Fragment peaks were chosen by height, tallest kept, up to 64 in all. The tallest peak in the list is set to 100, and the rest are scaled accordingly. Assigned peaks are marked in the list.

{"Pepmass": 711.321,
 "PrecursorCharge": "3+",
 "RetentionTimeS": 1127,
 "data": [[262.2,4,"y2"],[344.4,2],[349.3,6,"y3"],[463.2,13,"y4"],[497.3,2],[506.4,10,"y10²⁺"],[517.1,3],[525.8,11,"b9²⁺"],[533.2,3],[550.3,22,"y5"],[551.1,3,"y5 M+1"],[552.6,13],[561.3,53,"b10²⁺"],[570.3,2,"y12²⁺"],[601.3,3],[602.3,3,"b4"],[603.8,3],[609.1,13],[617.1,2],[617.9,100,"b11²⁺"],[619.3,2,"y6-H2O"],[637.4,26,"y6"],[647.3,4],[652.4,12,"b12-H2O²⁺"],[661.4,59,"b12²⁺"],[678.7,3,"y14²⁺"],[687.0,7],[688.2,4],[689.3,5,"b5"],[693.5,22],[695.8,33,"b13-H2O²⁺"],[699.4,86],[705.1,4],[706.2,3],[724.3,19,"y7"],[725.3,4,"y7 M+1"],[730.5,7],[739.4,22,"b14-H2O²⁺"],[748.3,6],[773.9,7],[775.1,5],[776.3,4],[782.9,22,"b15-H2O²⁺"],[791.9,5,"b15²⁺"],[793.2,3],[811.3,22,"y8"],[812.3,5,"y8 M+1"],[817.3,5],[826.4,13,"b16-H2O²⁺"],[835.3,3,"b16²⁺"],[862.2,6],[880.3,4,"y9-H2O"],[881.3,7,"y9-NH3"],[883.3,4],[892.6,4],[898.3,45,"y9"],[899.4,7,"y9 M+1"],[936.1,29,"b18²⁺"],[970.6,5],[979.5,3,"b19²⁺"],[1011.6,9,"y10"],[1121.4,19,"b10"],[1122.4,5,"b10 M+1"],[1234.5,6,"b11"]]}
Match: (+229.16)-NSGNSSC(+57.02)GGAISSSSSNSSR (confident)
Chemical formula: C76[13C]4H135N28[15N]O37S | Bonds covered: 15 of 19 | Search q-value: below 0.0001 | From protein: Oxysterol-binding protein-related protein 11 (Osbpl11, Q8CI95) | Protein positions: 31-50

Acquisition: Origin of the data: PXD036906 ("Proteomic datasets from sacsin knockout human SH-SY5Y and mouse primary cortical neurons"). Sample organism: Mus musculus. The peptides result from digestion with trypsin. Fragmentation mode: CID. MS2 resolution: low (0.5 m/z tolerance).